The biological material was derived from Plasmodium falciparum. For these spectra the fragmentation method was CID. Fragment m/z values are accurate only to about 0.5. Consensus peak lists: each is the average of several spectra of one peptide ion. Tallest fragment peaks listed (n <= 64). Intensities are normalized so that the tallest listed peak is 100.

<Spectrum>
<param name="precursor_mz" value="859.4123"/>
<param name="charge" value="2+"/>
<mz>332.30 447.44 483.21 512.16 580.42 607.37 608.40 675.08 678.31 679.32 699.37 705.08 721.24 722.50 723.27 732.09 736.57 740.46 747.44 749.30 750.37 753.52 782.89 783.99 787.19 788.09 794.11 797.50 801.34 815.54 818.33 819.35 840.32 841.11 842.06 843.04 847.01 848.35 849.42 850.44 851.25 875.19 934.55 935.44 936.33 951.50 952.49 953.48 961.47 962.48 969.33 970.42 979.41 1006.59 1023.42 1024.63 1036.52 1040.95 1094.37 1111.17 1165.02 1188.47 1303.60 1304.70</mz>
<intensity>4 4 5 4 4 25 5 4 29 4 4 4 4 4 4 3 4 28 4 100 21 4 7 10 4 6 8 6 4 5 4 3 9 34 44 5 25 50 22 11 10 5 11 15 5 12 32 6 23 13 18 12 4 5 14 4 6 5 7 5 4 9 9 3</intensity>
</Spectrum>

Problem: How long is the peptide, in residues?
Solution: 17 amino acid residues.

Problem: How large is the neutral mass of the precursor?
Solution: By the relation M = (m/z − 1.00728) × 2, M is 1716.810 Da.

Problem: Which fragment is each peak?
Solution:
- y4, 332.30
- y6, 607.37
- y7, 678.31
- y8, 749.30
- y9, 848.35
- y10, 961.47
- y12, 1188.47
- y13, 1303.60
- b9, 969.33
- b5-18, 512.16
- b9-18, 951.50
- b9-17, 952.49
- b10-17, 1023.42
- y6 M+1, 608.40
- y7 M+1, 679.32
- y8 M+1, 750.37
- y9 M+1, 849.42
- b9-17 M+1, 953.48
- y10 M+1, 962.48
- b9 M+1, 970.42
- y13 M+1, 1304.70

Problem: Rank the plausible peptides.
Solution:
1) NNSVDNLLVAAC[Carbamidomethyl]DGGAK | 99%

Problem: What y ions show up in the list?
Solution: y4, y6, y7, y8, y9, y10, y12 and y13.

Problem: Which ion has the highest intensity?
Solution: mz=749.30; ion=y8; description=the last 8 residues (AACDGGAK), charge 1+